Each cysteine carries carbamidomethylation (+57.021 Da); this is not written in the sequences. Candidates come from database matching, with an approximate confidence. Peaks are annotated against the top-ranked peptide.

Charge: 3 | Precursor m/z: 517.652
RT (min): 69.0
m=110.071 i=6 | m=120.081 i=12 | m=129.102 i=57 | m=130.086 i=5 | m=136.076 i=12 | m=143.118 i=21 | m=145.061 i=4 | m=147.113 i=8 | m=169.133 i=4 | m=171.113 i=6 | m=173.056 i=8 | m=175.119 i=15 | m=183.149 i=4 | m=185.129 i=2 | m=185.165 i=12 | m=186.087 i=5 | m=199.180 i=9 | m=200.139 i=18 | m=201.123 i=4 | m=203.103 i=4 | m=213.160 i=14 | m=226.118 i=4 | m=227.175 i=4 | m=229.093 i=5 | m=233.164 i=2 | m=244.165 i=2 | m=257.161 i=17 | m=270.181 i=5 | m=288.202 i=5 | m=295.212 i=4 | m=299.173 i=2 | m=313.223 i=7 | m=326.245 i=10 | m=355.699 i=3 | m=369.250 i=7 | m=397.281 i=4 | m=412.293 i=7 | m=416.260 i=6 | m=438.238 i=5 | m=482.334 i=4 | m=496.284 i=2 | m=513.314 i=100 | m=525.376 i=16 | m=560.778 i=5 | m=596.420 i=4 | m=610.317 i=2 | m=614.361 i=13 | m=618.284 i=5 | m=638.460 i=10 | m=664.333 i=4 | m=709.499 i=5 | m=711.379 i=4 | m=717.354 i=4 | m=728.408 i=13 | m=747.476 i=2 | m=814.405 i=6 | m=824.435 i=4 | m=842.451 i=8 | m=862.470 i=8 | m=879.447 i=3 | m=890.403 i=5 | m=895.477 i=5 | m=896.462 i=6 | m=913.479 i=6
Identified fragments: 175.119 = y1, 288.202 = y2, 416.260 = y3, 513.314 = y4, 257.161 = y4(2+), 614.361 = y5, 728.408 = y6, 842.451 = y7, 913.479 = y8, 200.139 = b2, 313.223 = b3, 412.293 = b4, 525.376 = b5, 638.460 = b6, 709.499 = b7, 496.284 = y4-17, 299.173 = y5-17(2+), 711.379 = y6-17, 355.699 = y6-18(2+), 824.435 = y7-18, 895.477 = y8-18, 896.462 = y8-17, 295.212 = b3-18, 185.129 = int(IA), 185.165 = int(LV-28), 186.087 = int(AN), 199.180 = int(II-28), 213.160 = int(LV), 226.118 = int(PQ), 227.175 = int(II), 229.093 = int(NN), 326.245 = int(LVI), 397.281 = int(VIIA)
Proposed peptide: AKLVIIANNTPQLR
Assignment confidence: 0.99
Intensity explained: 60%; Organism: Nematostella vectensis; Measured neutral mass: 1549.934 Da

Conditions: The sample was prepared from Nematostella vectensis. The proteins had been digested by trypsin. Which instrument and fragmentation? Q Exactive and HCD.